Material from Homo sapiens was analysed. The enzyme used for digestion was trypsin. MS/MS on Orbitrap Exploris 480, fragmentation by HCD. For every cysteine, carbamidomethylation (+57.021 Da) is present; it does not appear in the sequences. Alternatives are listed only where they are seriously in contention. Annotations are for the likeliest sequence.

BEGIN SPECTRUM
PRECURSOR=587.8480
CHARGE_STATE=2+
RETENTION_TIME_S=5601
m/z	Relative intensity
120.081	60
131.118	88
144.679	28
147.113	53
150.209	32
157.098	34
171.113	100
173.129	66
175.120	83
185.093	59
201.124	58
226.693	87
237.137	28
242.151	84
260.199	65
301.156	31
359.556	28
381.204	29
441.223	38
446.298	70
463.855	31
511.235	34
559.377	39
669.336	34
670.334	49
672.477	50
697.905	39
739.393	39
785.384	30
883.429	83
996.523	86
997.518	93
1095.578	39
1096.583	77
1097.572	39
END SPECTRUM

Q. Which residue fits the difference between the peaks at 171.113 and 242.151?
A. They sit 71.038 apart, and that matches alanine (A) (residue mass 71.037).

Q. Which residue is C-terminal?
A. Lysine, symbol K.

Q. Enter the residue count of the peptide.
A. 11 amino acid residues.

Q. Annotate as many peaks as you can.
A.
171.113,b(2)
242.151,b(3)
446.298,y(4)
260.199,y(2)
147.113,y(1)
672.477,y(6)
559.377,y(5)

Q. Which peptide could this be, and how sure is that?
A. LGANM[+15.9949]LISVLK (confidence 0.99)